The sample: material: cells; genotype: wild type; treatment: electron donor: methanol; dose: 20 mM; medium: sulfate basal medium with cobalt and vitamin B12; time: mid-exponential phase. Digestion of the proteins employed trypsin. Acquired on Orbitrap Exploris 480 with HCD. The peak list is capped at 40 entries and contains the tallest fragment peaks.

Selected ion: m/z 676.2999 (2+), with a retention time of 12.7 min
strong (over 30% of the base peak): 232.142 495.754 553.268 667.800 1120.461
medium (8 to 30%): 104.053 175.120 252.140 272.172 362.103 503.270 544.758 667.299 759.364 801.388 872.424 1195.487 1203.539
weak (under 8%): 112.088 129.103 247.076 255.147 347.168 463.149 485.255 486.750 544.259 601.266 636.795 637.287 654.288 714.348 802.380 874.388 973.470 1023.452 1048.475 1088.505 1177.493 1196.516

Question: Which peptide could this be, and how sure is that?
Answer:
- MDDTASLDRDGR (prob. 99%)

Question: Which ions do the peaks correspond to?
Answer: 175.120 = y1+ +R | 232.142 = y2+ +G | 347.168 = y3+ +D | 503.270 = y4+ +R | 495.754 = y9++ | 553.268 = y10++ +D | 247.076 = b2+ +MD | 362.103 = b3+ +D | 463.149 = b4+ +T | 1120.461 = b10+ | 1177.493 = b11+ +G | 485.255 = y4-H2O+ | 601.266 = y5-NH3+ | 801.388 = y7-NH3+ | 872.424 = y8-NH3+ | 973.470 = y9-NH3+ | 486.750 = y9-H2O++ | 1088.505 = y10-NH3+ | 544.259 = y10-H2O++ | 544.758 = y10-NH3++ | 1203.539 = y11-NH3+ | 667.299 = precursor-H2O++ | 104.053 = imm(M) | 112.088 = imm(R-NH3) | 667.800 = precursor-H2O++ 13C

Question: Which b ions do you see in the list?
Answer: b2, b3, b4, b10 and b11.

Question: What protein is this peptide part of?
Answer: Uncharacterized protein (C3Y92_18460, A0A4V0YRA4, Solidesulfovibrio carbinolicus), residues 1 to 12.